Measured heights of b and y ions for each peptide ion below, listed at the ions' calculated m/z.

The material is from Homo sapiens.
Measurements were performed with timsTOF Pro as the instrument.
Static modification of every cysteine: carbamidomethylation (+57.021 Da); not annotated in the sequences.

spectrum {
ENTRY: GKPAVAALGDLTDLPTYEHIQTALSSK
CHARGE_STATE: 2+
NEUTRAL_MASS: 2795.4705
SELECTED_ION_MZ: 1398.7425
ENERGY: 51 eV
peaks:
354.214 0.48 "b4" / 505.298 0.69 "y5" / 708.440 0.50 "b8"
734.404 0.44 "y7" / 765.462 1.00 "b9" / 847.488 0.23 "y8"
880.489 0.21 "b10" / 993.573 0.81 "b11" / 1094.620 0.77 "b12"
1322.731 0.21 "b14" / 1474.754 0.67 "y13"
}

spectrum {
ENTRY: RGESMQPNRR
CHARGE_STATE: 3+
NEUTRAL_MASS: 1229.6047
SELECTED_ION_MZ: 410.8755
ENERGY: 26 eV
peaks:
214.130 0.35 "b2" / 331.220 0.17 "y2" / 343.172 0.22 "b3"
401.211 0.10 "y6++" / 430.204 1.00 "b4" / 444.727 0.11 "y7++"
445.263 0.10 "y3" / 509.248 0.24 "y8++" / 528.754 0.31 "b9++"
537.759 0.62 "y9++" / 542.316 0.25 "y4" / 561.245 0.73 "b5"
670.374 0.27 "y5" / 689.304 0.27 "b6" / 801.415 0.11 "y6"
900.399 0.13 "b8" / 1017.489 0.16 "y8"
}

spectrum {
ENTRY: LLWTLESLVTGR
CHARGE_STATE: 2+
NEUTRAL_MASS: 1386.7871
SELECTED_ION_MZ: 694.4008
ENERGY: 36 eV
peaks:
227.175 0.43 "b2" / 333.188 0.50 "y3" / 413.255 0.16 "b3"
432.257 0.89 "y4" / 514.302 0.77 "b4" / 545.341 0.35 "y5"
627.386 0.25 "b5" / 632.373 1.00 "y6" / 761.415 0.82 "y7"
843.461 0.08 "b7" / 874.499 0.31 "y8" / 975.547 0.59 "y9"
1055.614 0.20 "b9" / 1161.626 0.20 "y10" / 1213.683 0.08 "b11"
1274.710 0.10 "y11"
}

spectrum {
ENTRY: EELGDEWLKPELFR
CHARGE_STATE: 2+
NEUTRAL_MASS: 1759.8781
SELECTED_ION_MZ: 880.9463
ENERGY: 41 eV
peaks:
429.198 0.19 "b4" / 435.271 0.28 "y3" / 544.225 0.18 "b5"
661.367 1.00 "y5" / 673.268 0.14 "b6" / 789.462 0.63 "y6"
859.347 0.16 "b7" / 902.546 0.39 "y7" / 972.431 0.17 "b8"
1088.625 0.08 "y8" / 1100.526 0.43 "b9" / 1217.668 0.06 "y9"
}

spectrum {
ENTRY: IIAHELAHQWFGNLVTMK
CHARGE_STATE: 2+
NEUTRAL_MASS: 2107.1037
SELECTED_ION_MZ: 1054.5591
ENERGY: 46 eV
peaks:
278.153 1.00 "y2" / 379.201 0.66 "y3" / 435.271 0.34 "b4"
478.269 0.56 "y4" / 564.314 0.76 "b5" / 677.398 0.39 "b6"
705.396 0.27 "y6" / 748.435 0.65 "b7" / 762.418 0.72 "y7"
885.494 0.49 "b8" / 909.486 0.28 "y8" / 1013.553 0.28 "b9"
1095.566 0.13 "y9" / 1517.765 0.59 "b13"
}

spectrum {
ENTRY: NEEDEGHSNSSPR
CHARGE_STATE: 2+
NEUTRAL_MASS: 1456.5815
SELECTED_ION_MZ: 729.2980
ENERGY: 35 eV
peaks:
244.093 0.18 "b2" / 272.172 0.54 "y2" / 359.204 0.39 "y3"
373.135 0.62 "b3" / 446.236 0.39 "y4" / 488.162 0.07 "b4"
560.279 0.30 "y5" / 617.205 0.32 "b5" / 647.311 1.00 "y6"
674.226 0.21 "b6" / 784.370 0.50 "y7" / 811.285 0.18 "b7"
841.391 0.31 "y8" / 898.317 0.18 "b8" / 970.434 0.19 "y9"
1085.461 0.30 "y10" / 1186.424 0.22 "b11" / 1214.503 0.16 "y11"
}

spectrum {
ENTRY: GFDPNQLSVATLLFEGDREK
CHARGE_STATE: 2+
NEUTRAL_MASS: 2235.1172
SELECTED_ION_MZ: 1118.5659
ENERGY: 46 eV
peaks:
604.305 0.92 "y5" / 659.278 0.67 "b6" / 733.348 0.89 "y6"
772.362 0.42 "b7" / 859.394 0.18 "b8" / 880.416 0.33 "y7"
958.463 0.31 "b9" / 993.500 0.64 "y8" / 1029.500 0.40 "b10"
1207.632 1.00 "y10" / 1278.669 0.64 "y11" / 1377.737 0.90 "y12"
1464.769 0.33 "y13"
}

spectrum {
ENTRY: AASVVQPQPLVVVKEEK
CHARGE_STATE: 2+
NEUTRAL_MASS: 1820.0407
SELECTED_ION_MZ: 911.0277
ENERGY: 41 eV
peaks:
230.114 0.75 "b3" / 276.155 0.07 "y2" / 329.182 0.70 "b4"
405.198 0.07 "y3" / 428.250 1.00 "b5" / 533.293 0.44 "y4"
556.309 0.67 "b6" / 632.361 0.38 "y5" / 731.430 0.36 "y6"
781.420 0.34 "b8" / 1040.635 0.32 "y9" / 1090.625 0.20 "b11"
1168.694 0.17 "y10" / 1265.746 0.38 "y11" / 1288.762 0.07 "b13"
1393.805 0.30 "y12"
}

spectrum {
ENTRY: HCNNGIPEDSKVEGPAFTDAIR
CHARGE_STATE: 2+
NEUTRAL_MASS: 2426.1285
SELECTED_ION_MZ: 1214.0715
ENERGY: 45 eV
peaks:
359.240 1.00 "y3" / 526.183 0.34 "b4" / 575.315 0.36 "y5"
583.204 0.54 "b5" / 696.288 0.40 "b6" / 1037.411 0.14 "b9"
}

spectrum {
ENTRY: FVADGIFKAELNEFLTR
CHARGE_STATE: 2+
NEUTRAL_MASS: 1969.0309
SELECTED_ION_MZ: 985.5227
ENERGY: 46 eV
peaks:
276.167 0.82 "y2" / 318.181 0.13 "b3" / 433.208 1.00 "b4"
490.230 0.51 "b5" / 536.319 0.15 "y4" / 603.314 0.33 "b6"
665.362 0.78 "y5" / 750.382 0.59 "b7" / 779.405 0.68 "y6"
878.477 0.65 "b8" / 949.514 0.41 "b9" / 1021.531 0.50 "y8"
1078.557 0.31 "b10" / 1092.568 0.33 "y9" / 1220.663 0.28 "y10"
1367.732 0.13 "y11"
}

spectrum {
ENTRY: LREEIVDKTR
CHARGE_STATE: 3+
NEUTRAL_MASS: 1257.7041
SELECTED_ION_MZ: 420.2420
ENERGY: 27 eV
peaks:
260.148 0.94 "y4++" / 270.192 0.44 "b2" / 404.262 0.75 "y3"
428.232 0.88 "b7++" / 519.289 1.00 "y4" / 528.278 0.69 "b4"
618.357 0.83 "y5" / 641.362 0.85 "b5"
}

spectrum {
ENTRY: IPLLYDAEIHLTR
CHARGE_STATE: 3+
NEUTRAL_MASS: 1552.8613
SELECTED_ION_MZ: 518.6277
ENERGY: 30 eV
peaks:
211.144 0.34 "b2" / 263.658 0.38 "y4++" / 276.167 0.92 "y2"
320.200 0.37 "y5++" / 324.228 1.00 "b3" / 389.251 0.64 "y3"
420.240 0.08 "y7++" / 477.754 0.35 "y8++" / 526.310 0.72 "y4"
559.285 0.83 "y9++" / 615.828 0.79 "y10++" / 639.394 0.45 "y5"
672.370 0.15 "y11++" / 715.403 0.35 "b6" / 720.896 0.38 "y12++"
768.436 0.31 "y6" / 786.440 0.08 "b7" / 839.473 0.64 "y7"
915.482 0.10 "b8" / 954.500 0.49 "y8" / 1117.564 0.26 "y9"
1230.648 0.27 "y10" / 1343.732 0.07 "y11"
}

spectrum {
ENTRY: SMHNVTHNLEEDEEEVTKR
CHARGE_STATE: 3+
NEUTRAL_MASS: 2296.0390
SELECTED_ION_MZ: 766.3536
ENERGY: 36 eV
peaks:
303.214 0.56 "y2" / 356.139 0.24 "b3" / 404.182 0.76 "b7++"
404.262 0.27 "y3" / 461.203 0.86 "b8++" / 470.182 0.82 "b4"
503.246 0.24 "y8++" / 503.330 0.46 "y4" / 517.745 0.63 "b9++"
569.250 0.11 "b5" / 582.267 0.39 "b10++" / 632.373 0.75 "y5"
646.788 0.22 "b11++" / 670.298 0.47 "b6" / 688.831 0.77 "y11++"
704.302 0.93 "b12++" / 745.852 0.60 "y12++" / 761.415 0.56 "y6"
768.823 1.00 "b13++" / 807.357 0.67 "b7" / 814.382 0.25 "y13++"
833.344 0.84 "b14++" / 864.905 0.47 "y14++" / 890.458 0.54 "y7"
897.865 0.41 "b15++" / 914.440 0.25 "y15++" / 921.400 0.53 "b8"
947.400 0.47 "b16++" / 971.461 0.11 "y16++" / 1005.485 0.55 "y8"
1034.484 0.27 "b9" / 1039.990 0.71 "y17++" / 1134.527 0.15 "y9"
1163.526 0.21 "b10" / 1263.570 0.13 "y10" / 1376.654 0.14 "y11"
1627.756 0.36 "y13"
}

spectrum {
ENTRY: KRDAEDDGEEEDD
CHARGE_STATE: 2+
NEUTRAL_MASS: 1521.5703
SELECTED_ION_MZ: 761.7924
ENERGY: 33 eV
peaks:
378.114 0.49 "y3" / 400.230 0.16 "b3" / 507.157 0.76 "y4"
600.310 1.00 "b5" / 693.221 0.44 "y6" / 715.337 0.36 "b6"
808.248 0.16 "y7" / 830.364 0.84 "b7" / 1016.428 0.60 "b9"
1123.355 0.98 "y10" / 1145.471 0.16 "b10" / 1274.513 0.78 "b11"
1394.483 0.19 "y12"
}